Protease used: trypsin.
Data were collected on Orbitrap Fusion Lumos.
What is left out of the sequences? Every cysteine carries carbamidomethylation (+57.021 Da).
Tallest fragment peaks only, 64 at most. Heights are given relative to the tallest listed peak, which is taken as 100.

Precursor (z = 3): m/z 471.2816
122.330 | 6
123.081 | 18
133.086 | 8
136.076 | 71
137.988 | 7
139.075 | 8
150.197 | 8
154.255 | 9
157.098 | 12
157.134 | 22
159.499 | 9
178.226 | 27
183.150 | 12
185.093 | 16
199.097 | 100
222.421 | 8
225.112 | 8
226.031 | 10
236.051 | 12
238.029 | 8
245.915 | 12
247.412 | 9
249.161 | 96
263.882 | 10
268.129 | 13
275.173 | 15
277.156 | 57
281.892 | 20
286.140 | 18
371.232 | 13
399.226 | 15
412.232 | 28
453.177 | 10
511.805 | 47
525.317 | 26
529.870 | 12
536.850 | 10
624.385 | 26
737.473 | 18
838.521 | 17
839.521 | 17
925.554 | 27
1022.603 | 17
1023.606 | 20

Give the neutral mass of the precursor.
It is 1410.823 Da, since (m/z − 1.00728) × 3 gives that value.

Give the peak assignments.
imm Y = 136.076, internal PS-CO = 157.098, internal PS = 185.093, a2+ = 249.161, internal PST-H2O = 268.129, y2+ = 275.173, b2+ = 277.156, internal PST = 286.140, internal LPST = 399.226, y3+ = 412.232, y9++ = 511.805, y4+ = 525.317, y5+ = 624.385, y6+ = 737.473, y7+ = 838.521, y7+ isotope = 839.521, y8+ = 925.554, y9+ = 1022.603, y9+ isotope = 1023.606

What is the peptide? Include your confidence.
LYLPSTLVIHQK
Conf.: 99%

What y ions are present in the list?
y2, y3, y4, y5, y6, y7, y8 and y9.

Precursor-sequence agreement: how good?
The m/z should be 471.2818 in theory, so the error is -0.4 ppm.

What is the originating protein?
DNA repair protein rhp16, putative (PBANKA_1463700, A0A509AWK1), residues 472 to 483.